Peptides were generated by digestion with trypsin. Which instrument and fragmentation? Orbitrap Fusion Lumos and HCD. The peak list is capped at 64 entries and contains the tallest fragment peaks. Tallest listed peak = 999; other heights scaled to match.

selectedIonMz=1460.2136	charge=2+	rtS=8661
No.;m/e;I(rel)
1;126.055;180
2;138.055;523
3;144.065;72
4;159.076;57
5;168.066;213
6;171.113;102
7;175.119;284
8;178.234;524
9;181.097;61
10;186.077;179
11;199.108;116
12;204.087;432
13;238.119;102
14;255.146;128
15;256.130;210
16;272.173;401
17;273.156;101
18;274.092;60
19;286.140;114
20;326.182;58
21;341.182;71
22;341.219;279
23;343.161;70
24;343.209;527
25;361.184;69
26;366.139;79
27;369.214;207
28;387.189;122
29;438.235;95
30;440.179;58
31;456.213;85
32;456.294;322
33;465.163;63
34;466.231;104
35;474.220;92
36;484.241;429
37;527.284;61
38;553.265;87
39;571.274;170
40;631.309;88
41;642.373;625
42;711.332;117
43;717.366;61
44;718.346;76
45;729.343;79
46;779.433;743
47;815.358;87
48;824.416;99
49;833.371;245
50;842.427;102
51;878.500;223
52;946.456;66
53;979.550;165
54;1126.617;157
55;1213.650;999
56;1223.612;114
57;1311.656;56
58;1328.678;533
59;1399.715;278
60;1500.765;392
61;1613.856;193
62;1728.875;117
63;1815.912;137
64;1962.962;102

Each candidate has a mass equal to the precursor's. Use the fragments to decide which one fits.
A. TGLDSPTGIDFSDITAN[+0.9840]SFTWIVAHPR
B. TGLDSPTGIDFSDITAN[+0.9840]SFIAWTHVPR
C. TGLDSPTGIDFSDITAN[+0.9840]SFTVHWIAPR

The answer is C, TGLDSPTGIDFSDITAN[+0.9840]SFTVHWIAPR. For the b and y ions, the match counts are 20 for A, 19 for B and 24 for C.

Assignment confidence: firm, 99%
Ions assigned: 159.076 = b2, 171.113 = internal GL, 175.119 = y1, 181.097 = internal PT-H2O, 199.108 = internal PT, 238.119 = internal PTG-H2O, 255.146 = y2-NH3, 256.130 = internal PTG, 272.173 = y2, 286.140 = internal GLD, 326.182 = y3-NH3, 343.161 = internal SPTG, 343.209 = y3, 369.214 = internal PTGI, 387.189 = b4, 456.213 = b5-H2O, 456.294 = y4, 465.163 = internal DFSD, 474.220 = b5, 484.241 = internal PTGID, 553.265 = b6-H2O, 571.274 = b6, 631.309 = internal PTGIDF, 642.373 = y5, 711.332 = b8-H2O, 729.343 = b8, 779.433 = y6, 824.416 = b9-H2O, 842.427 = b9, 878.500 = y7, 979.550 = y8, 1126.617 = y9, 1213.650 = y10, 1223.612 = y22²⁺, 1311.656 = y11-NH3, 1328.678 = y11, 1399.715 = y12, 1500.765 = y13, 1613.856 = y14, 1728.875 = y15, 1815.912 = y16, 1962.962 = y17